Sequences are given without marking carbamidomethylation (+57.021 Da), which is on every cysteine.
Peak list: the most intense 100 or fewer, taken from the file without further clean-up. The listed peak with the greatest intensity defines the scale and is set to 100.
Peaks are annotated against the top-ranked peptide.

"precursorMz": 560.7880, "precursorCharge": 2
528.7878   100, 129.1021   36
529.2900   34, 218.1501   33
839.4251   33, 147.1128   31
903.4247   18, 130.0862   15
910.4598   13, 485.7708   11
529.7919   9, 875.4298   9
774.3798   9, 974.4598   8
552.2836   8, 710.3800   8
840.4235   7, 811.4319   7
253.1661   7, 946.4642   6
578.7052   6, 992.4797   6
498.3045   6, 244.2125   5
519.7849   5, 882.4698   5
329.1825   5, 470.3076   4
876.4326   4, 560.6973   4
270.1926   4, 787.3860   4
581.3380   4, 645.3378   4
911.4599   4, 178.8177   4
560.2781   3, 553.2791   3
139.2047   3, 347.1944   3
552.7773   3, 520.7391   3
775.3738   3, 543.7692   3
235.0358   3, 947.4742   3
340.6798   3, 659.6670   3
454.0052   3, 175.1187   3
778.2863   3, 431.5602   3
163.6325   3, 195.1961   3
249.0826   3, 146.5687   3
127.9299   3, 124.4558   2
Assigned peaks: y1 +K = 147.1128; y2 +A = 218.1501; y3 +E = 347.1944; b2 +LR = 270.1926; b4 +VE = 498.3045; b5 +M(ox) = 645.3378; b6 +E = 774.3798; b7 +E = 903.4247; b8 +A = 974.4598; y1-H2O = 129.1021; y1-NH3 = 130.0862; y3-H2O = 329.1825; y7-CH4SO = 787.3860; b2-NH3 = 253.1661; b5-CH4SO = 581.3380; b6-CH4SO = 710.3800; b7-CH4SO = 839.4251; b8-CH4SO = 910.4598; a4 = 470.3076; a7 = 875.4298; a8 = 946.4642; prec-CH4SO(2+) = 528.7878; prec-CH4SO(2+) 13C = 529.2900; prec-CH4SO(2+) 13C2 = 529.7919; b7-CH4SO 13C = 840.4235; a7 13C = 876.4326; b8-CH4SO 13C = 911.4599; a8 13C = 947.4742
Best match: LRVEM(ox)EEAK, probability 99%
Modified residues: oxidation on M5; Error: +1.8 ppm; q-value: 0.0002; Neutral mass: 1119.561 Da; Order not shown by the fragments: L1-R2, V3-E4

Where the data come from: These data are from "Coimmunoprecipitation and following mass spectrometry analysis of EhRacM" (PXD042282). The analysed material came from Entamoeba histolytica HM-1:IMSS. Experimental condition: strain: HM-1:IMSS; material: trophozoites; genotype: empty vector (pEhEx-HA mock); treatment: DSP crosslinking; medium: BIS medium; extract: anti-HA co-immunoprecipitation eluate. Protein cleavage by trypsin. Recorded on Orbitrap Fusion Lumos.